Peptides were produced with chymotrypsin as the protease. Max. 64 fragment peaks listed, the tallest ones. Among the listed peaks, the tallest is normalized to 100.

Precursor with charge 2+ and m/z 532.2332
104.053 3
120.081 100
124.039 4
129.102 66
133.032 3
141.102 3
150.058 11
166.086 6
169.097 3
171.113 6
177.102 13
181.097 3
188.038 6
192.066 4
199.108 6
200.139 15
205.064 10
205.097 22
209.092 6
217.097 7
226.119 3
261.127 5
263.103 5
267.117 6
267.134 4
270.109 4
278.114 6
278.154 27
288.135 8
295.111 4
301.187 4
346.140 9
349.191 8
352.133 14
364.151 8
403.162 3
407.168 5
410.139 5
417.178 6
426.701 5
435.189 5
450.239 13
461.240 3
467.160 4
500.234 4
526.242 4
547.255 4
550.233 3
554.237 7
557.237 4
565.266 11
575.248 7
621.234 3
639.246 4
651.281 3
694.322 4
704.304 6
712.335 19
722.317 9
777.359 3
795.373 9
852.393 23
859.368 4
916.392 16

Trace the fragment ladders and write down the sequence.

The precursor, m/z 532.2332 with charge state 2+, has neutral mass 1062.452 Da.

y ladder from the C-terminus, baseline water + proton = 19.018:
y1 150.058: +131.040 = M
y2 278.154: +128.096 = K
y3 349.191: +71.037 = A
y4 450.239: +101.048 = T
y5 565.266: +115.027 = D
y6 712.335: +147.069 = F
y7 859.368: +147.033 = M(+15.99)
y8 916.392: +57.024 = G
Interval from the last y ion to the full peptide (MH+): 147.07 = F

b-ion ladder, read starting at the N-terminus, from a single proton (1.007):
b2 205.097: +204.090 = possibly F + G (order not shown)
b3 352.133: +147.036 = M(+15.99)

Sequence matched: FGM[Oxidation]FDTAKM (theoretical mass 1062.451 Da).

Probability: 99%
Peak labels:
150.06 → y1
278.15 → y2
349.19 → y3
450.24 → y4
565.27 → y5
712.34 → y6
859.37 → y7
916.39 → y8
205.10 → b2
352.13 → b3
261.13 → y2-NH3
547.26 → y5-H2O
694.32 → y6-H2O
795.37 → y7-CH4SO
852.39 → y8-CH4SO
288.14 → b3-CH4SO
550.23 → b5-CH4SO
651.28 → b6-CH4SO
722.32 → b7-CH4SO
177.10 → a2
500.23 → prec-CH4SO++
200.14 → internal AK
205.06 → internal GM[Oxidation]
263.10 → internal FD
267.12 → internal M[Oxidation]F-CO
295.11 → internal M[Oxidation]F
301.19 → internal TAK
346.14 → internal FDT-H2O
364.15 → internal FDT
410.14 → internal M[Oxidation]FD
435.19 → internal FDTA
467.16 → internal GM[Oxidation]FD
104.05 → imm. M
120.08 → imm. F